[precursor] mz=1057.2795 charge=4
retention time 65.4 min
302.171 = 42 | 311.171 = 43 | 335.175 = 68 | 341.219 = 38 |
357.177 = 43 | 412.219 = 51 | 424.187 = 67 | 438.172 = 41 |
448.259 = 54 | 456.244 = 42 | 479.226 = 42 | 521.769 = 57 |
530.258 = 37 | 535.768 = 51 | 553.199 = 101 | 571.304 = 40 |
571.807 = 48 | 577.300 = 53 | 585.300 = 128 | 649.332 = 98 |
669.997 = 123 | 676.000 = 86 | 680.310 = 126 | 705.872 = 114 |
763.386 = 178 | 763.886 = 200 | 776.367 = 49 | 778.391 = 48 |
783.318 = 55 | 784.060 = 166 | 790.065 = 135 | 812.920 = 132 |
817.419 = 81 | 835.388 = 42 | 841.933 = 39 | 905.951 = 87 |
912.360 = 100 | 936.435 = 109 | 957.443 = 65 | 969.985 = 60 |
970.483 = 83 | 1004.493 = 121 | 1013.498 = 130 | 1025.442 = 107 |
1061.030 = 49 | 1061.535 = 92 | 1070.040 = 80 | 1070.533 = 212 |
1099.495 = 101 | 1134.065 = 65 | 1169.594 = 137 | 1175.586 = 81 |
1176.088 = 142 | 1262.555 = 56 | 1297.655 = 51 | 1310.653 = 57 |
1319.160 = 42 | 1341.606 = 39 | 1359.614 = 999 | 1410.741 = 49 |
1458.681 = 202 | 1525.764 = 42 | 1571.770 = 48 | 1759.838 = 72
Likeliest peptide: HDNADKLYIVQIDVGEQSLQTVTSLVPYYTEEELMGK, near certain
Chemical formula: C187H293N45O64S
Monoisotopic mass: 4225.0777 Da
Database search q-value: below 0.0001
Protein match: tRNA-binding protein (VSAL_II1003, B6ESR2)
Residues: 25-61
Order not shown by the fragments: H1-A4, K6-Y8, G15-E16, T23-S24, M35-K37
Ion assignments: 302.171 (int(TVT)); 335.175 (y3); 341.219 (int(IVQ)); 357.177 (int(QID)); 424.187 (int(PYY)); 438.172 (b4); 448.259 (y4); 456.244 (int(VQID)); 479.226 (b8^2); 535.768 (b9^2); 553.199 (b5); 577.300 (y5); 585.300 (b10^2); 649.332 (b11^2); 676.000 (b18^3); 680.310 (y11^2); 705.872 (b12^2); 763.386 (b13^2); 763.886 (b13^2 M+1); 776.367 (b7-H2O); 783.318 (int(PYYTEE)); 790.065 (b21^3); 812.920 (b14^2); 835.388 (y7); 905.951 (b16^2); 936.435 (y8); 957.443 (b8); 969.985 (b17^2); 970.483 (b17^2 M+1); 1004.493 (b18-H2O^2); 1013.498 (b18^2); 1061.030 (b19-H2O^2); 1061.535 (b19-NH3^2); 1070.040 (b19^2); 1070.533 (b9); 1099.495 (y9); 1134.065 (b20^2); 1169.594 (b10); 1175.586 (b21-H2O^2); 1176.088 (b21-NH3^2); 1262.555 (y10); 1297.655 (b11); 1319.160 (b24-H2O^2); 1341.606 (y11-H2O); 1359.614 (y11); 1410.741 (b12); 1458.681 (y12); 1525.764 (b13); 1571.770 (y13); 1759.838 (y15)

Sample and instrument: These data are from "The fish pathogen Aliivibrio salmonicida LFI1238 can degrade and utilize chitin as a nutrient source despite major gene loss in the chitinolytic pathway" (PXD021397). The sample derives from Aliivibrio salmonicida LFI1238. The sample: strain: LFI1238; medium: minimal medium with 1% beta-chitin as sole carbon source; time: mid-exponential phase. enzyme=trypsin. Fragment spectra were generated by HCD and measured on Q Exactive.